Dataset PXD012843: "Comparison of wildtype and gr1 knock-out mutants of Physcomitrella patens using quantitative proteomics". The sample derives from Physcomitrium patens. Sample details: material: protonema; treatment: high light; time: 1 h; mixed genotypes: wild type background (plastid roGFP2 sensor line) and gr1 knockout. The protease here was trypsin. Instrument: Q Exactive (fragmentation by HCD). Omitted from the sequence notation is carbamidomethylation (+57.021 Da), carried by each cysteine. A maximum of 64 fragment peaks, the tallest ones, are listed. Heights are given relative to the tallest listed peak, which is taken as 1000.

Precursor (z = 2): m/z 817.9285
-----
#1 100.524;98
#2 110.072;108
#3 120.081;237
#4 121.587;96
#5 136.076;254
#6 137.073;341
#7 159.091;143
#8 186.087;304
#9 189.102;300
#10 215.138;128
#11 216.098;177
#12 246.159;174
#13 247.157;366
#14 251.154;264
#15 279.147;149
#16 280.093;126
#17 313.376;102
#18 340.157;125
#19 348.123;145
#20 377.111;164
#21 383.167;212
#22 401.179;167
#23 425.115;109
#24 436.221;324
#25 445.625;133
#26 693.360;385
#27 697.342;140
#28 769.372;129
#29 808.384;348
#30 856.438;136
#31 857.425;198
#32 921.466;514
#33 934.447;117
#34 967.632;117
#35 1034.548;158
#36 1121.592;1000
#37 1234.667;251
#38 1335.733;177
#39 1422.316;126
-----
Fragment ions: 436.221 is y4, 693.360 is y7 +SGI, 808.384 is y8 +D, 921.466 is y9 +I, 1034.548 is y10 +I, 1121.592 is y11 +S, 1234.667 is y12 +L, 1335.733 is y13 +T, 186.087 is b2 +AN, 401.179 is b4 +NT, 383.167 is b4-H2O, 697.342 is b7-NH3, 215.138 is int TL, 216.098 is int NT
Match: ANNTLSIIDSGIGMTK (confident, 99%)
Molecular formula: C68H119N19O25S
Monoisotopic mass: 1633.8345 Da
Share of listed intensity explained: 50%
Bond coverage: 9 of 15
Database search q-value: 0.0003
Measured neutral mass: 1633.842 Da
Order not fixed by the main ion series: A1-N2, S10-I12, G13-K16